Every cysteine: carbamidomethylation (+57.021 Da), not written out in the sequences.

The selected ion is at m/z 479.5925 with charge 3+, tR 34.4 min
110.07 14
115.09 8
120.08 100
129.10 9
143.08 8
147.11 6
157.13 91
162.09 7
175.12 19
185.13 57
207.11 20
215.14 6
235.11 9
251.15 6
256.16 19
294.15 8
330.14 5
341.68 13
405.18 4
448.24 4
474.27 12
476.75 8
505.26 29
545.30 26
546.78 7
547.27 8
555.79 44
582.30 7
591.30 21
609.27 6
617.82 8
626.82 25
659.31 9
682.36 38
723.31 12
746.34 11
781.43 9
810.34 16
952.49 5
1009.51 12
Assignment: ALAATGGNVHAAVER
Match probability: 0.99
Not ruled out: none
Modified residues: none
Molecular formula: C60H101N21O20
Precursor mass error: +1.7 ppm
Explained intensity: 69%
Backbone bonds with an ion: 11 of 14
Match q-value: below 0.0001
Order not shown by the fragments: A1-L2, A12-E14
Peak assignments: 175.12 = y1, 474.27 = y4, 545.30 = y5, 682.36 = y6, 341.68 = y6++, 781.43 = y7, 448.24 = y8++, 952.49 = y9, 476.75 = y9++, 1009.51 = y10, 505.26 = y10++, 555.79 = y11++, 591.30 = y12++, 626.82 = y13++, 185.13 = b2, 256.16 = b3, 546.78 = y11-H2O++, 547.27 = y11-NH3++, 582.30 = y12-H2O++, 617.82 = y13-H2O++, 157.13 = a2, 115.09 = internal AA-CO, 143.08 = internal AA, 330.14 = internal TGGN, 110.07 = imm. H

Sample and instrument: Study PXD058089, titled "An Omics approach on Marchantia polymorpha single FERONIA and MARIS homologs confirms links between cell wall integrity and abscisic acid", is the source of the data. The sample was sourced from Marchantia polymorpha. Sample details: run type: fraction series; material: thallus with rhizoids; pooled conditions: Tak-1, Tak-2, Mpfer-1, Mpmri-1; extract: strong cation exchange fractionation; fraction: SCX fraction 8. Peptides were produced with trypsin as the protease. MS/MS on Q Exactive Plus, fragmentation by HCD.